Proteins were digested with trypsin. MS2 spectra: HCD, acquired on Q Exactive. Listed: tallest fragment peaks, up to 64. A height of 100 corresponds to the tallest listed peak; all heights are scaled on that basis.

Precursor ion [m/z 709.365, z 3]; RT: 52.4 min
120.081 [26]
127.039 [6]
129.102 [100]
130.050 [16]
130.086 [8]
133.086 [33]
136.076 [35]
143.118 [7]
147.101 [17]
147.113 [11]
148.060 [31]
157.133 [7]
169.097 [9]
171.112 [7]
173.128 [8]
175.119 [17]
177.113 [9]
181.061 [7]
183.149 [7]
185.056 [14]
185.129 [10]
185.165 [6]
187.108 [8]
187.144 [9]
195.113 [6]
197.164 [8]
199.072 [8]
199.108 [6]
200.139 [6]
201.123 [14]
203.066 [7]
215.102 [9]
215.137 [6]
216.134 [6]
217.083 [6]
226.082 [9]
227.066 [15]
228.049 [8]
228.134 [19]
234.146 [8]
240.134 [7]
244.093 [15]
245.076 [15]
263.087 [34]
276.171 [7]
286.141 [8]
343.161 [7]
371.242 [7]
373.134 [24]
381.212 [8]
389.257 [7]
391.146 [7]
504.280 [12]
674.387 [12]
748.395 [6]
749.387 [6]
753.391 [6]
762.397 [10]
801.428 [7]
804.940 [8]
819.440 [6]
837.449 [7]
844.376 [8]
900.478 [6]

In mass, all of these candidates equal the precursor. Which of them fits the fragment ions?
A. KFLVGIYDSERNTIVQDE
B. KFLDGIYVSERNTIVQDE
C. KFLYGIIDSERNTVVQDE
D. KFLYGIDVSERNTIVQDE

B fits best. Number of matched b and y ions: 6 for A, 9 for B, 5 for C and 7 for D.

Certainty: near certain, 99%
Fragment annotation:
mz,ion
136.076,Y immonium
263.087,y2
148.060,y1
120.081,F immonium
373.134,y3-18
130.050,y1-18
245.076,y2-18
504.280,b4
674.387,b6
762.397,b13^2+
286.141,int LDG
837.449,b7
391.146,y3
371.242,b3-18
343.161,int VQD
389.257,b3
276.171,b2
753.391,b13-18^2+
819.440,b7-18